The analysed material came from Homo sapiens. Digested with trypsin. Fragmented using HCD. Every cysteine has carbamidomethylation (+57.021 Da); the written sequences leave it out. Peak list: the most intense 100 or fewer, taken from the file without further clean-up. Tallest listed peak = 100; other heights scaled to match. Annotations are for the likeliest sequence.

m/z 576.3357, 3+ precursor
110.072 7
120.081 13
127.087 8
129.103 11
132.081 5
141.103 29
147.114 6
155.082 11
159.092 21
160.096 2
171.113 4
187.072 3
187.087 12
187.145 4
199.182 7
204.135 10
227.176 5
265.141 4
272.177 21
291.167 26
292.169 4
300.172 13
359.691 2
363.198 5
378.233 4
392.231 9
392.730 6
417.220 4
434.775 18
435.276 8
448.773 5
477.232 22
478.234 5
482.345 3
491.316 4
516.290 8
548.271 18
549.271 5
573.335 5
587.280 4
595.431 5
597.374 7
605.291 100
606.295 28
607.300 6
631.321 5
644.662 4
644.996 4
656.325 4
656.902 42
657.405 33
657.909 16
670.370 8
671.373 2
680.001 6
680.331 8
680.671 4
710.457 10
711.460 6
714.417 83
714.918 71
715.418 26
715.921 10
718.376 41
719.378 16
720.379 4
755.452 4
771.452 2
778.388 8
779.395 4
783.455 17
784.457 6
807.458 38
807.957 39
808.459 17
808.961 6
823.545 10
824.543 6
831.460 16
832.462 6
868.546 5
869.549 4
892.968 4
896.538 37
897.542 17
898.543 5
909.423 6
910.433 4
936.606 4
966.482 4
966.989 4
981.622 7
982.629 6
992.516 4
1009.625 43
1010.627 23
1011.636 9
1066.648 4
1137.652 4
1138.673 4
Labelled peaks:
- 147.114: y1
- 204.135: y2
- 291.167: y3
- 477.232: y5
- 548.271: y6
- 605.291: y7
- 718.376: y8
- 359.691: y8++
- 831.460: y9
- 129.103: y1-H2O
- 587.280: y7-H2O
- 292.169: y3 13C
- 478.234: y5 13C
- 549.271: y6 13C
- 606.295: y7 13C
- 607.300: y7 13C2
- 719.378: y8 13C
- 720.379: y8 13C2
- 832.462: y9 13C
Proposed sequence: [Carbamyl]-AAKEVKLLLLGAGESGK, 90%
Mods: carbamylation on the N-terminus; Elemental formula: C76H135N21O24; Mass error: -7.9 ppm; Matched intensity: 25%; Cleavages seen: 8 of 16; Protein: Guanine nucleotide-binding protein G(i) subunit alpha-3 (GNAI3, P08754); Residues the ladder does not order: A1-L8, G13-E14